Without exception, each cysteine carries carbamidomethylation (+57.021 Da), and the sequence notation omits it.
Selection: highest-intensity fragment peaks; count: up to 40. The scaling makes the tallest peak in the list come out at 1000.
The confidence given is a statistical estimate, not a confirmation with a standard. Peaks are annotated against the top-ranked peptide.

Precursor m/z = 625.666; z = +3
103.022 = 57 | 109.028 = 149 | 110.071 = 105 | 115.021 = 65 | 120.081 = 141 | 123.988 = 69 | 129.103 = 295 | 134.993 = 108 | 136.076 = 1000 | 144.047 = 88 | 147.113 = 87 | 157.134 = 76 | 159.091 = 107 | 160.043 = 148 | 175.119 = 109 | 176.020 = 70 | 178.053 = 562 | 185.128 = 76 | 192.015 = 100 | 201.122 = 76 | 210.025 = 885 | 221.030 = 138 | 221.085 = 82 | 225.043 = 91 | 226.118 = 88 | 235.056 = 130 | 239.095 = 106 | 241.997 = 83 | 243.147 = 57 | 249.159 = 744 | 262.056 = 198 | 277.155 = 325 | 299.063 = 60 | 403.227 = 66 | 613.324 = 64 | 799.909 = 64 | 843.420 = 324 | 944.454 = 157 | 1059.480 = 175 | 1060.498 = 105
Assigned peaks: y1 175.119; y3 403.227; y7 843.420; y8 944.454; y9 1059.480; y14^2 799.909; b2 277.155; y5-H2O 613.324; a2 249.159; int LA-CO 157.134; int LA 185.128; imm Y 136.076
Putative peptide: LYLALNKDTPDEVVER 90%
Mods: none
Chemical formula: C83H135N21O28
Theoretical neutral mass: 1873.9785 Da
Bonds covered: 6 of 15
Neutral mass: 1873.976 Da

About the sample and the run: Proteins were proteolysed with trypsin. Acquisition instrument: Orbitrap Fusion. The software merged each recognised isotope cluster into one peak at charge 1.